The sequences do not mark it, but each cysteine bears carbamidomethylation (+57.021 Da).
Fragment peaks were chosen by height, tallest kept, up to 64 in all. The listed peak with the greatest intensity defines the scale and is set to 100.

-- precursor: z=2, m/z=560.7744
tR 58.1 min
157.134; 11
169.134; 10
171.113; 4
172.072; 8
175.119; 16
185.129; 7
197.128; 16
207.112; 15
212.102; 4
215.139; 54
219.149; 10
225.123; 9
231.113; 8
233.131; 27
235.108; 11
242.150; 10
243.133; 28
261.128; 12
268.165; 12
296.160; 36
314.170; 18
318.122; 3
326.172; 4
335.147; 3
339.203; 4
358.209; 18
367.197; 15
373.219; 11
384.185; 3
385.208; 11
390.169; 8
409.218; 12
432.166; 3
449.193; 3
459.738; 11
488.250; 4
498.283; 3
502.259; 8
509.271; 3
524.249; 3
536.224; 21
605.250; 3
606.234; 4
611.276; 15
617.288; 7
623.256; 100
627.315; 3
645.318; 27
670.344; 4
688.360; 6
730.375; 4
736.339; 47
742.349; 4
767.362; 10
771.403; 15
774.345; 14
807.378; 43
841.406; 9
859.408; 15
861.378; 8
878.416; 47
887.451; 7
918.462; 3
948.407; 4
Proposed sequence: AIEAIM[Oxidation]D[Dehydrated]GFR
Probability correct: 85%
Other contenders: none
Modified residues: oxidation on M6 and dehydration on D7
Mass error: -3.6 ppm
Matched intensity: 40%
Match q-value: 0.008
Neutral mass: 1119.534 Da
Order not fixed by the main ion series: A1-I2, G8-F9
Fragment assignments:
175.119: y1 +R
623.256: y5
736.339: y6 +I
807.378: y7 +A
185.129: b2 +AI
314.170: b3 +E
385.208: b4 +A
498.283: b5 +I
645.318: b6 +M[Oxidation]
742.349: b7 +D[Dehydrated]
605.250: y5-H2O
606.234: y5-NH3
296.160: b3-H2O
367.197: b4-H2O
627.315: b6-H2O
157.134: a2

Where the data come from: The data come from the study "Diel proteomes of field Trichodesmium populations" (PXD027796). Conditions of this sample: organism: Trichodesmium; material: colonies of mixed morphology; setting: open ocean surface, subtropical Atlantic; extract: SDS protein extract, tryptic digest. Peptides were generated by digestion with trypsin. Instrument: Q Exactive HF.